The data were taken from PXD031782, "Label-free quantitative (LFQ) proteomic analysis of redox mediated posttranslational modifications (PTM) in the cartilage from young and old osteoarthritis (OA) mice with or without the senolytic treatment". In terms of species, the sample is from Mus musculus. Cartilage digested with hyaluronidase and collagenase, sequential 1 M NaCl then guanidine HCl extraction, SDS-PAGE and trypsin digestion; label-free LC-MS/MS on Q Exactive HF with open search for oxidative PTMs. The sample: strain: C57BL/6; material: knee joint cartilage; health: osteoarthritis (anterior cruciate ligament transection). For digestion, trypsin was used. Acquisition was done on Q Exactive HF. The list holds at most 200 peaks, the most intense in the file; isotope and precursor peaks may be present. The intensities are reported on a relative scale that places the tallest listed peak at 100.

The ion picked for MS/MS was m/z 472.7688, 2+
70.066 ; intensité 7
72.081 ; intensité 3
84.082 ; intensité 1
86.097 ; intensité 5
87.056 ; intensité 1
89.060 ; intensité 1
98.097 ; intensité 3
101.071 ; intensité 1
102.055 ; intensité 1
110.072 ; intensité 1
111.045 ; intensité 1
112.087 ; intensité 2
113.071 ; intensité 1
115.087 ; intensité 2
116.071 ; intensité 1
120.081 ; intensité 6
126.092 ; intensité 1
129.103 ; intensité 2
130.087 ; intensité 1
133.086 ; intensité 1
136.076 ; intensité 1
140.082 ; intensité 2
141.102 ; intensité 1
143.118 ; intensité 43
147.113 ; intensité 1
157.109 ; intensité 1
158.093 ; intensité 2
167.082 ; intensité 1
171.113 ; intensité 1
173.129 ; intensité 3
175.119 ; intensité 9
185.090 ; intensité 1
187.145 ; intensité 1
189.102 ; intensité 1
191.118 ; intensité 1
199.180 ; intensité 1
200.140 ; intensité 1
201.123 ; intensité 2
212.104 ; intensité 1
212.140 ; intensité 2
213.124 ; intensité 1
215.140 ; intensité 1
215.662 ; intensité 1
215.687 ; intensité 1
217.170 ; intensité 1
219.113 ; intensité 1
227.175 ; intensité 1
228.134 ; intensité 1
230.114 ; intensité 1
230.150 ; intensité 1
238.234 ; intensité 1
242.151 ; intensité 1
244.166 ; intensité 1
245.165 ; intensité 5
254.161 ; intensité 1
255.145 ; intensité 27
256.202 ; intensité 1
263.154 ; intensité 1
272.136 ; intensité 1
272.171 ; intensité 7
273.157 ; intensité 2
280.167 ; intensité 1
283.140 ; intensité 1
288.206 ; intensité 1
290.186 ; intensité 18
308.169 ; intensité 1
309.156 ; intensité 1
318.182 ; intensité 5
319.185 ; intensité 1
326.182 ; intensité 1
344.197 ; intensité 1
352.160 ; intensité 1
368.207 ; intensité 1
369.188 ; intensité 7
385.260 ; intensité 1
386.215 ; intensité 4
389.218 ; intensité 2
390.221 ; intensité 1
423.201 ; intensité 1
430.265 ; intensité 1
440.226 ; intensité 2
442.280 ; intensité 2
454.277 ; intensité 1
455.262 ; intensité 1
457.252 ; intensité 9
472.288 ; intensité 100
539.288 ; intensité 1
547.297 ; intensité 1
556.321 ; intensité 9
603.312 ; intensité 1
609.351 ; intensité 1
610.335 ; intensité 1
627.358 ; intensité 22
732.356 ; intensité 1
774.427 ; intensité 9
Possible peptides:
#1 (cam)-LFAVAPNR 85%
PTMs: carbamidomethylation on the N-terminus | Calculated mass: 943.5240 Da | Intensity explained: 48% | Bond coverage: 6 of 7 | Protein's organism: Mus musculus
Explained peaks: 70.066 P immonium; 72.081 V immonium; 86.097 L/I immonium; 87.056 N immonium; 112.087 R-NH3 immonium; 120.081 F immonium; 143.118 a1; 157.109 y1-H2O; 158.093 y1-NH3; 171.113 b1; 175.119 y1; 191.118 int FA-CO; 212.104 int PN; 219.113 int FA; 242.151 int AVA; 272.136 y2-NH3; 283.140 int APN; 290.186 a2; 318.182 b2; 319.185 b2 isotope; 368.207 y3-H2O; 369.188 y3-NH3; 386.215 y3; 389.218 b3; 390.221 b3 isotope; 440.226 y4-NH3; 457.252 y4; 556.321 y5; 610.335 y6-NH3; 627.358 y6; 774.427 y7